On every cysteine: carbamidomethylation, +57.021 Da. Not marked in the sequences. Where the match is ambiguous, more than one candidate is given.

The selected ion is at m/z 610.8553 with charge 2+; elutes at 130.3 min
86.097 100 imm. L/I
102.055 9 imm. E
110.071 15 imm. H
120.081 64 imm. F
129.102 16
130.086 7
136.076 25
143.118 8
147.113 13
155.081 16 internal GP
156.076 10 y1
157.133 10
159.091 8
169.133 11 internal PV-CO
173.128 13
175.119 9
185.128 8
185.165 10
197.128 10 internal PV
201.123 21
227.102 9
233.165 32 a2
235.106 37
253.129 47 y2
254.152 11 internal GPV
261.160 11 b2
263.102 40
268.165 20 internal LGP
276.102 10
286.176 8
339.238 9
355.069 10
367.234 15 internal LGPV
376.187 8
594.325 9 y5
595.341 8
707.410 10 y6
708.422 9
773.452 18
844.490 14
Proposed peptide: FLGPVIVEIPH (0.99)
PTMs: none
Chemical formula: C60H93N13O14
Calculated mass: 1219.6965 Da
Precursor mass error: -0.4 ppm
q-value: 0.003

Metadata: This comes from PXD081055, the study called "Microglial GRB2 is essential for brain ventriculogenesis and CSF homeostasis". Organism(s): Mus musculus. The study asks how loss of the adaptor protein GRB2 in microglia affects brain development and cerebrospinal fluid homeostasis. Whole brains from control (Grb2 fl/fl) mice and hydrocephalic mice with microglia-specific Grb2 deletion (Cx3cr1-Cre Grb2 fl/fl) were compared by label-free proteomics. Sample details: material: whole brain; genotype: wild type (Grb2 fl/fl control). Digestion was done with trypsin. Measured on Q Exactive Plus (HCD).